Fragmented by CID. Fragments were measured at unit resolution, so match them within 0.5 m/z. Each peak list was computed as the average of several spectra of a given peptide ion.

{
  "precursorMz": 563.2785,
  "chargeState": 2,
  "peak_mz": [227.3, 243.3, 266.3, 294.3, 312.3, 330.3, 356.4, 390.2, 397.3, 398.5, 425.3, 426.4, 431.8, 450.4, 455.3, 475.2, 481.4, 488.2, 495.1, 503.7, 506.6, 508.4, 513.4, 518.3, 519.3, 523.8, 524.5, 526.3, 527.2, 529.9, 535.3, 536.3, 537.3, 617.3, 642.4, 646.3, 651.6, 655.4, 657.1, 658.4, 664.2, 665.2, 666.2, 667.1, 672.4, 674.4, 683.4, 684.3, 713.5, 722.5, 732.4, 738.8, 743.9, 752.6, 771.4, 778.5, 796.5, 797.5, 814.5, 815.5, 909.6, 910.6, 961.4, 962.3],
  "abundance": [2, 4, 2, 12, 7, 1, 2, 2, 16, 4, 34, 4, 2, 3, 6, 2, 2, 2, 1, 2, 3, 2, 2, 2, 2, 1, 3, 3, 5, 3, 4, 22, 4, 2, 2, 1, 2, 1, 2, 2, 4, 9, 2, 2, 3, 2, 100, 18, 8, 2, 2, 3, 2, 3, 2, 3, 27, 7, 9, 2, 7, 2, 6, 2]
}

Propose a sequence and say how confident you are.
{"ESLLEEMFK": "very strong, 99%"}

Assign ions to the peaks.
683.4 (y5), 425.3 (y3), 796.5 (y6), 536.3 (y4-H2O), 684.3 (y5 isotope), 294.3 (y2), 814.5 (b7-H2O), 909.6 (y7), 797.5 (y6 isotope), 312.3 (b3-H2O), 455.3 (y7++), 426.4 (y3 isotope), 778.5 (y6-H2O), 815.5 (b7-H2O isotope), 910.6 (y7 isotope)

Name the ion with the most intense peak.
The peak at m/z 683.4 belongs to y5, i.e. the last 5 residues (EEMFK), charge 1+.

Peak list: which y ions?
y2, y3, y5, y6 and y7.

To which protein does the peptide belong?
L-ornithine N(5)-monooxygenase (sib2, Q9P7T0), residues 279 to 287.

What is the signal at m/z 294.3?
mz=294.3; ion=y2; description=the last 2 residues (FK), charge 1+